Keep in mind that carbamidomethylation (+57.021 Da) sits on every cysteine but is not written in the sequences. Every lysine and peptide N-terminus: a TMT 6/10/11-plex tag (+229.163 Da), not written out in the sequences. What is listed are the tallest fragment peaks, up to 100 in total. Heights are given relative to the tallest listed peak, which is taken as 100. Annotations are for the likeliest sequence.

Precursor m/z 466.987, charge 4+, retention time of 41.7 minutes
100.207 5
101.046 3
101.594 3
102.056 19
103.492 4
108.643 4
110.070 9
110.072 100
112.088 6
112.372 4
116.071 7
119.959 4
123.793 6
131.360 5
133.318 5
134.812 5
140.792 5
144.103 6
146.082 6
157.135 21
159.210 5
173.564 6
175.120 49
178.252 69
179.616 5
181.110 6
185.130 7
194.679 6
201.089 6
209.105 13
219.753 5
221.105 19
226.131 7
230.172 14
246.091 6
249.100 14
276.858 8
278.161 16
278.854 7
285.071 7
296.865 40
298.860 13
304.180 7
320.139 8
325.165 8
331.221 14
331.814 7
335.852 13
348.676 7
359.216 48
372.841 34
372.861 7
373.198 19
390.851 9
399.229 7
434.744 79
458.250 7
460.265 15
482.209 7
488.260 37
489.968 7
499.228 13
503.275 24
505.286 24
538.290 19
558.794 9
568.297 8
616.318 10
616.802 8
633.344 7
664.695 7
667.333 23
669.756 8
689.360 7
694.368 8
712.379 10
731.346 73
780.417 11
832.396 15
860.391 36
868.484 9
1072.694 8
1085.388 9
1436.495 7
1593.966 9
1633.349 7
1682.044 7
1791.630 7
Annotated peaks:
- y1 +R, 175.120
- y2 +R, 331.221
- y4++ +SH, 278.161
- y6++ +LE, 399.229
- y7 +A, 868.484
- y7++, 434.744
- y8++ +H, 503.275
- y8+++, 335.852
- b1 +E, 359.216
- b2 +E, 488.260
- b3 +Q, 616.318
- b4 +D, 731.346
- b5 +E, 860.391
- b6++ +H, 499.228
- y3-NH3++, 226.131
- y4-NH3, 538.290
- y5-NH3, 667.333
- y6-NH3, 780.417
- y9-H2O++, 558.794
- y10-NH3++, 616.802
- a2, 460.265
- a5, 832.396
- internal AL-CO, 157.135
- internal HA-CO, 181.110
- internal AL, 185.130
- internal HA, 209.105
- imm. E, 102.056
- imm. H, 110.072
- imm. R-NH3, 112.088
- intact tag, 230.172
Candidates, best first:
1. EEQDEHALESHRR, 0.99
Modified residues: only the fixed ones
Share of listed intensity explained: 57%
Bonds covered: 10 of 12
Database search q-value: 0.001
Protein's organism: Desulfitobacterium hafniense
Measured neutral mass: 1863.919 Da
Order taken from the database: L8-E9, S10-H11

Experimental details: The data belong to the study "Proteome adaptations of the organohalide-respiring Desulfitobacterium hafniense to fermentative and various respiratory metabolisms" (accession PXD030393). Source organism: Desulfitobacterium hafniense DCB-2. Desulfitobacterium hafniense strain DCB-2 was grown in six conditions (pyruvate fermentation and five respiratory combinations of electron donors: pyruvate, lactate, H2; and acceptors: fumarate, the organohalide 3-chloro-4-hydroxyphenylacetate) to identify proteins linked to each energy metabolism. Triplicate cultures (18 samples) were split over two TMT10plex sets with a pooled bridge channel, each set fractionated into 12 OFF-Gel fractions. Sample conditions: strain: DCB-2; material: cells; extract: OFF-Gel peptide fraction; fraction: 03. Protein cleavage by trypsin. Acquisition details: instrument Orbitrap Fusion Lumos, fragmentation HCD.